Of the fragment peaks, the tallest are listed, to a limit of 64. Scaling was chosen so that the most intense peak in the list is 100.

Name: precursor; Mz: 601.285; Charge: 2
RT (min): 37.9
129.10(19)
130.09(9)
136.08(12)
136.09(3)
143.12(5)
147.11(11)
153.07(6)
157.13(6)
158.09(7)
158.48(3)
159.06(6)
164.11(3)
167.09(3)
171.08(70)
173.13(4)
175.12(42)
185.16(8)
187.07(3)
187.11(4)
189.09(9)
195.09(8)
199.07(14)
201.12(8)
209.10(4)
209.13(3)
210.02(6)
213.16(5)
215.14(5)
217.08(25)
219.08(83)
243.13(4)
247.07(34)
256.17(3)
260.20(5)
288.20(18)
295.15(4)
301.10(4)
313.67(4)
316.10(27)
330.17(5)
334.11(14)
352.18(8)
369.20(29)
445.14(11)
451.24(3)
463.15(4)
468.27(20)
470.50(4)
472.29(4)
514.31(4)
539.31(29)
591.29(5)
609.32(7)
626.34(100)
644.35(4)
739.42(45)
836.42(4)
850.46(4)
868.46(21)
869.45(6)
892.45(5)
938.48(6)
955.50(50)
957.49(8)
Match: DMSEISAVGHR - near certain, 99%
Elemental formula: C48H80N16O18S
Bond coverage: 8 of 10
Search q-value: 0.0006
Observed mass: 1200.555 Da
Fragment assignments:
y1	175.12
y3	369.20
y4	468.27
y5	539.31
y6	626.34
y6 2+	313.67
y7	739.42
y8	868.46
y9	955.50
b2	247.07
b3	334.11
b4	463.15
y1-NH3	158.09
y2-NH3	295.15
y3-NH3	352.18
y4-NH3	451.24
y6-NH3	609.32
y8-H2O	850.46
b3-H2O	316.10
b4-H2O	445.14
a2	219.08
internal IS-CO	173.13
internal SE-CO	189.09
internal GH	195.09
internal SE-H2O	199.07
internal IS	201.12
internal EI-CO	215.14
internal SE	217.08
internal EI	243.13
internal SEI	330.17

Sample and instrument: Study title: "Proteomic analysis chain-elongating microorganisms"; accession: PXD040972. The sample: organism: Clostridium kluyveri-dominated enrichment culture; material: cell pellet; medium: mineral medium. The protein sample was treated with trypsin for digestion. Measured on Q Exactive (HCD).